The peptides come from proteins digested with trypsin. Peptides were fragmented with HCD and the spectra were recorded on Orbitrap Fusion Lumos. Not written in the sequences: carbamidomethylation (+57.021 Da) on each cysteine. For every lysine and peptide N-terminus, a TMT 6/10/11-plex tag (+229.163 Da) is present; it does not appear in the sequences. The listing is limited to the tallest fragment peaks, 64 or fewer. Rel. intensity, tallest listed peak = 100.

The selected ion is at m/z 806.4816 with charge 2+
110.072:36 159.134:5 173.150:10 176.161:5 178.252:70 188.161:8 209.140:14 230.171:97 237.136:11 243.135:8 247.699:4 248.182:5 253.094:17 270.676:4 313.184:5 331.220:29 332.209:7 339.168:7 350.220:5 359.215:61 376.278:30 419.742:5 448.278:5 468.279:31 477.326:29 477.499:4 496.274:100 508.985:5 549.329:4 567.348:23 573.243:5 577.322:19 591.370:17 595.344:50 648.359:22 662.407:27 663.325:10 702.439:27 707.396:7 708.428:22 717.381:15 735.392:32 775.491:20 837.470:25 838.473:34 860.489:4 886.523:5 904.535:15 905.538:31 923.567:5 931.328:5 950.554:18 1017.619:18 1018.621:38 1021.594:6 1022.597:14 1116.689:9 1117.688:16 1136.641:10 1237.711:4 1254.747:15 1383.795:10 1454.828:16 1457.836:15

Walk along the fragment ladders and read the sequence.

The precursor sits at m/z 806.4816 with charge 2+, so the neutral mass is 1610.949 Da.

Stepping through the y ions from the C-terminus, beginning from water plus a proton (19.018):
y1 376.278: +357.260 = K(+229.16)
y2 477.326: +101.048 = T
y3 591.370: +114.044 = N
y4 662.407: +71.037 = A
y5 775.491: +113.084 = L/I
y6 904.535: +129.044 = E
y7 1017.619: +113.084 = L/I
y8 1116.689: +99.070 = V
Last y ion to whole peptide (MH+): 495.27 = a gap (could be E + H, after taking off the terminal +229.16, in either order)

We read the b series from the N-terminus, starting from a proton (1.007):
b1 359.215: +358.208 = E with the terminal +229.16
b2 496.274: +137.059 = H
b3 595.344: +99.070 = V
b4 708.428: +113.084 = L/I
b5 837.470: +129.042 = E
b6 950.554: +113.084 = L/I
b7 1021.594: +71.040 = A
Gap between the last b ion and the whole peptide (MH+, less water): 572.35 = a gap, not read here

The match is the peptide EHVIELANTK. Its calculated mass is 1610.940 Da. The steps do not tell L from I, so the letters chosen there are not shown by the ladders.

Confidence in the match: almost certain
Peak annotations: 110.072 is Imm-H, 209.140 is HV-CO internal, 230.171 is cleaved tag, 237.136 is HV internal, 243.135 is IE internal, 331.220 is a1+, 350.220 is HVI internal, 359.215 is b1+, 376.278 is y1+, 468.279 is a2+, 477.326 is y2+, 496.274 is b2+, 567.348 is a3+, 591.370 is y3+, 595.344 is b3+, 662.407 is y4+, 708.428 is b4+, 775.491 is y5+, 837.470 is b5+, 886.523 is y6-H2O+, 904.535 is y6+, 950.554 is b6+, 1017.619 is y7+, 1021.594 is b7+, 1116.689 is y8+